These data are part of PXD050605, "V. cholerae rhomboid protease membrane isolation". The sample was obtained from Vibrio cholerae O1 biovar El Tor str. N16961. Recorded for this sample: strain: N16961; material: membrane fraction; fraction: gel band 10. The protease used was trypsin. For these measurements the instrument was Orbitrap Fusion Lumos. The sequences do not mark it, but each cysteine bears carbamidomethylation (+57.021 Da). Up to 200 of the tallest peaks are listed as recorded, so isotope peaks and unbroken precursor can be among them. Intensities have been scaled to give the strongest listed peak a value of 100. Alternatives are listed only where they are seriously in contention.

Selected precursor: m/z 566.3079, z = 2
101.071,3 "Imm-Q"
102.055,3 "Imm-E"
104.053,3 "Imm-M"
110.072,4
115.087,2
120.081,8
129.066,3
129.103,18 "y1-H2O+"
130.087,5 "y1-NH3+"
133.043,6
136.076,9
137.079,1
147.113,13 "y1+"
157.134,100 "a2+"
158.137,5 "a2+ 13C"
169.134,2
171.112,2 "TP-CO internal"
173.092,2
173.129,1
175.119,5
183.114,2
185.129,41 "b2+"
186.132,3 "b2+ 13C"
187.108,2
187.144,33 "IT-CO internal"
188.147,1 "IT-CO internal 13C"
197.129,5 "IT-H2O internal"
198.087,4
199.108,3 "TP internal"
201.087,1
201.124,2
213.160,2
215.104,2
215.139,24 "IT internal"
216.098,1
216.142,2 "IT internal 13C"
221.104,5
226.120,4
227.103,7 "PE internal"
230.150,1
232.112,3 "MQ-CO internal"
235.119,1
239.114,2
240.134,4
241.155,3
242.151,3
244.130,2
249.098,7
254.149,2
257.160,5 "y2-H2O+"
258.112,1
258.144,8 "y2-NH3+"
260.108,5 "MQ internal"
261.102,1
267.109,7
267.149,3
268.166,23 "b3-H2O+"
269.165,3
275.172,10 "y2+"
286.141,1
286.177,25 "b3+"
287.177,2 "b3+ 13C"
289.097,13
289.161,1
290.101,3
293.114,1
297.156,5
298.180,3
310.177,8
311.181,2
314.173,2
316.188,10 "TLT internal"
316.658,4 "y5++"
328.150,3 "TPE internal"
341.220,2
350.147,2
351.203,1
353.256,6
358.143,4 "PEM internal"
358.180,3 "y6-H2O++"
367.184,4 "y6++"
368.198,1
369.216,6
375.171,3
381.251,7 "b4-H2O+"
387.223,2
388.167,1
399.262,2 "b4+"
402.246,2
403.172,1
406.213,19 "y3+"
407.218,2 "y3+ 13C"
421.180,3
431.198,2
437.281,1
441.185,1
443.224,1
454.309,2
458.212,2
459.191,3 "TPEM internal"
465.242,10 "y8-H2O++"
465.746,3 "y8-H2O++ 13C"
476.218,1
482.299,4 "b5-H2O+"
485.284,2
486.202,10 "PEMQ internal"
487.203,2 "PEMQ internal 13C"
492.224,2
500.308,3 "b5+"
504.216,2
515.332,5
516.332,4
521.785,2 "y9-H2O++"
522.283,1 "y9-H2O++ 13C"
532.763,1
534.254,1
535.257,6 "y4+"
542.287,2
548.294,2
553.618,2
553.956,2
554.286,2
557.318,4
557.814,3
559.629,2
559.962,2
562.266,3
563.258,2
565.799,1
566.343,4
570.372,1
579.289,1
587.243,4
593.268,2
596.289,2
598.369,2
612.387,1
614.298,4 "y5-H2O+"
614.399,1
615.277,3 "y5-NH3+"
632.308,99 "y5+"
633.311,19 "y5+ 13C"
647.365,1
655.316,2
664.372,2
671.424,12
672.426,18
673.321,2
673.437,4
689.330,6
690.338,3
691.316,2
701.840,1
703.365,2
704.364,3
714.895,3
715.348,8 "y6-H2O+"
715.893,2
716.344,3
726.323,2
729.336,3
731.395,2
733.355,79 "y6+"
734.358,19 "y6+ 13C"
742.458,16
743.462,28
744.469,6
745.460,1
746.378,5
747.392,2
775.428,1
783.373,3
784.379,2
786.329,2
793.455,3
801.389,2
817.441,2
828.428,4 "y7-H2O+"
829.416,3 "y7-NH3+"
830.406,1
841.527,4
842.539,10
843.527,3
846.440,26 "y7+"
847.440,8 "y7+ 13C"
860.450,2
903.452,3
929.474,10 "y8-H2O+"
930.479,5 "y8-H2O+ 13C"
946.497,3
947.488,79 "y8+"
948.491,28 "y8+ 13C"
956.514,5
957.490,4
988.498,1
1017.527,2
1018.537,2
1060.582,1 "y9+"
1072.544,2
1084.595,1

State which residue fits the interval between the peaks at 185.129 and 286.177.
Gap of 101.048 observed, consistent with residue mass 101.048 for threonine (T).

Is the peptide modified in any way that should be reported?
No, none.

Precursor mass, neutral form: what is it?
It comes to 1130.601 Da, via (m/z − 1.00728) × 2.

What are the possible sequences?
AITLTPEMQK, probability 0.99

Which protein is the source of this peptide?
Uncharacterized protein (VC_1492, Q9KRZ1), residues 1056 to 1065.

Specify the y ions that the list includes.
y1, y2, y3, y4, y5, y6, y7, y8 and y9.

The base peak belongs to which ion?
For m/z 157.134, the assignment is a2+: the first 2 residues (AI), charge 1+, minus CO.